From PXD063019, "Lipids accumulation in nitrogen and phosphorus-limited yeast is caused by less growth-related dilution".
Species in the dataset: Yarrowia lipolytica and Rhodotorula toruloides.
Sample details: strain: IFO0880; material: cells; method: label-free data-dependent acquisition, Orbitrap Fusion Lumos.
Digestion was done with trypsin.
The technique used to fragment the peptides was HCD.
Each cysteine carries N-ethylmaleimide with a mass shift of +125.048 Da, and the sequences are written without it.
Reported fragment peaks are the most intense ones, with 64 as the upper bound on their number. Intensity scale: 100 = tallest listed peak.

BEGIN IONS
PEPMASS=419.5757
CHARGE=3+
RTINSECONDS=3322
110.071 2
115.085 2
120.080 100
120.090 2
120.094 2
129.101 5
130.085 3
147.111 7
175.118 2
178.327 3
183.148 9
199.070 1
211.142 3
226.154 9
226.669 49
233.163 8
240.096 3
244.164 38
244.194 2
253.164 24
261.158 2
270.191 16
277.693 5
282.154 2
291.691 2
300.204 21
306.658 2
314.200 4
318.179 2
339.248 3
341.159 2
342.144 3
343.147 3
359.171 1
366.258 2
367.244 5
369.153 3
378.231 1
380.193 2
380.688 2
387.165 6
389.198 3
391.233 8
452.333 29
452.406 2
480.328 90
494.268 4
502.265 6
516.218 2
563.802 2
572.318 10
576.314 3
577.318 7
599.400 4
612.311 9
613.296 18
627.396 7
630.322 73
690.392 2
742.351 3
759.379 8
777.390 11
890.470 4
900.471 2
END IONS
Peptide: LRPLFQQ(-17.03)FPK, probability 0.80; or LRPLFQ(-17.03)QFPK, probability 0.10
The site of the modification is ambiguous.
Peaks accounted for for the first candidate: 120.080 is imm. F | 129.101 is y1-H2O | 130.085 is y1-NH3 | 147.111 is y1 | 175.118 is b3-H2O++ | 183.148 is internal-PL-CO | 211.142 is internal-PL | 226.154 is y2-H2O | 233.163 is internal-LF-CO | 240.096 is internal-QQ(-17.03) | 244.164 is y2 | 253.164 is b2-NH3 | 261.158 is internal-LF | 270.191 is b2 | 314.200 is b5++ | 339.248 is a3 | 367.244 is b3 | 378.231 is b6++ | 380.688 is y6-NH3++ | 387.165 is internal-FQQ(-17.03) | 389.198 is y6++ | 391.233 is y3 | 452.333 is a4 | 480.328 is b4 | 494.268 is y8++ | 502.265 is y4 | 563.802 is y9-NH3++ | 572.318 is y9++ | 599.400 is a5 | 613.296 is y5-NH3 | 627.396 is b5 | 630.322 is y5 | 777.390 is y6 | 890.470 is y7